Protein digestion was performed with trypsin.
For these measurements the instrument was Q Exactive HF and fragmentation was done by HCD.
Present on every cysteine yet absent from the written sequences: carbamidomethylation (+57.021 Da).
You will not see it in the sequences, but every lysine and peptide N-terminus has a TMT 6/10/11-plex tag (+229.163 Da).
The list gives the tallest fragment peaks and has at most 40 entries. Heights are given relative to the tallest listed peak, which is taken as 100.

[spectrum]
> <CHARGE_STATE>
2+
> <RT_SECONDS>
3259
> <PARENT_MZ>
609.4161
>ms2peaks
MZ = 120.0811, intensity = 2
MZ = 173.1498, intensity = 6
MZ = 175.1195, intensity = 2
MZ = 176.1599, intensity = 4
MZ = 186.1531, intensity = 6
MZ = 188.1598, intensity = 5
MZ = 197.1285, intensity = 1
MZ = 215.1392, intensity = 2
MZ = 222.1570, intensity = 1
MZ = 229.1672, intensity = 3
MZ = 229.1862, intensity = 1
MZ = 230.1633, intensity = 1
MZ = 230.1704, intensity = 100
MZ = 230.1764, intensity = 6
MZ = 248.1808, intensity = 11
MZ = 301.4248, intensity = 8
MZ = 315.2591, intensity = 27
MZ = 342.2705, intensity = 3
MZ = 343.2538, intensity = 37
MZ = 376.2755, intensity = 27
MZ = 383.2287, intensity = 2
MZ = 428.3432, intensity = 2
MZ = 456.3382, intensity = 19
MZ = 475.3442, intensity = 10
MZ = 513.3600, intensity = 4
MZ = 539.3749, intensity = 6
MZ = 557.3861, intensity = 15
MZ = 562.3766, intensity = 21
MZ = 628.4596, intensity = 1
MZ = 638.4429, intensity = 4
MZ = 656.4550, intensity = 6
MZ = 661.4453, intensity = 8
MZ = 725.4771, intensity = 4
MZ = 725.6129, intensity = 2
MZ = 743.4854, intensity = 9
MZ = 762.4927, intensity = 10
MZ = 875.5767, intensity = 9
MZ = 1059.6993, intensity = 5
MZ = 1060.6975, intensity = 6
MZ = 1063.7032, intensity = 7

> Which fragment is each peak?
y1 +K: 376.28
y2 +V: 475.34
y3 +S: 562.38
y4 +V: 661.45
y5 +T: 762.49
y6 +I: 875.58
b1 +I: 343.25
b2 +I: 456.34
b3 +T: 557.39
b4 +V: 656.46
b5 +S: 743.49
b3-H2O: 539.37
b4-H2O: 638.44
b5-H2O: 725.48
a1: 315.26
a2: 428.34
a4: 628.46
int IT-H2O: 197.13
int IT: 215.14
tag ion: 230.17

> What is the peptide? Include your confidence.
IITVSVK 99%

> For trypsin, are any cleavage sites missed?
None present.